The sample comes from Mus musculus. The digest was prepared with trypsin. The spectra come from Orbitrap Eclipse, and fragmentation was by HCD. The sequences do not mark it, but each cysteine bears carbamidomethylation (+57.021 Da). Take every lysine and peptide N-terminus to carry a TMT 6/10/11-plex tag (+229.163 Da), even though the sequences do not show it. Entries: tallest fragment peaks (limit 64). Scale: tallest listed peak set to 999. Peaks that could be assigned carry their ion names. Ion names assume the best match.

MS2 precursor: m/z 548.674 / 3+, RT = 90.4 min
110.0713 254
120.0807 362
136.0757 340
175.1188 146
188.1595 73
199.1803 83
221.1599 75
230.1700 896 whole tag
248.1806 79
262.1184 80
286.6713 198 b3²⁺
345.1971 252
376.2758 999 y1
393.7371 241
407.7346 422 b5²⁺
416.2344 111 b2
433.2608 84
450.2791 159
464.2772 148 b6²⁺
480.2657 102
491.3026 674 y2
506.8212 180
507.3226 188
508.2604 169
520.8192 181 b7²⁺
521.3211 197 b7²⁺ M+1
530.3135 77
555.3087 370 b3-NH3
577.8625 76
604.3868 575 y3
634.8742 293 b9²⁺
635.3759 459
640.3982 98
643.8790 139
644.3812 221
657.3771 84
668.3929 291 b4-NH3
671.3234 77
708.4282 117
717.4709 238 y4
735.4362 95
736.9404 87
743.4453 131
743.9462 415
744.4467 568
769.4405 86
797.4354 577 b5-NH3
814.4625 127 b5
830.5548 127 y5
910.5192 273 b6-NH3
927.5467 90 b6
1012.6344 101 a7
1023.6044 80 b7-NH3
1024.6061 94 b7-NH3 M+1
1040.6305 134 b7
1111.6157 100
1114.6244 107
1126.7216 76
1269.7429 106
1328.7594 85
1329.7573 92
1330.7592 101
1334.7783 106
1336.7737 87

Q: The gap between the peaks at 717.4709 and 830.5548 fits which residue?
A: Delta = 113.0839; match: leucine or isoleucine (L/I) (residue mass 113.0841).

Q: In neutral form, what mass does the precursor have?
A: M = (m/z − 1.00728) × 3 = 1643.000 Da.

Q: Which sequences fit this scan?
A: GERLELLIDK, probability 0.99

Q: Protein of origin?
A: Vesicle-associated membrane protein 7 (Vamp7, P70280), residues 151 to 160.

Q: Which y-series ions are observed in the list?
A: y1, y2, y3, y4 and y5.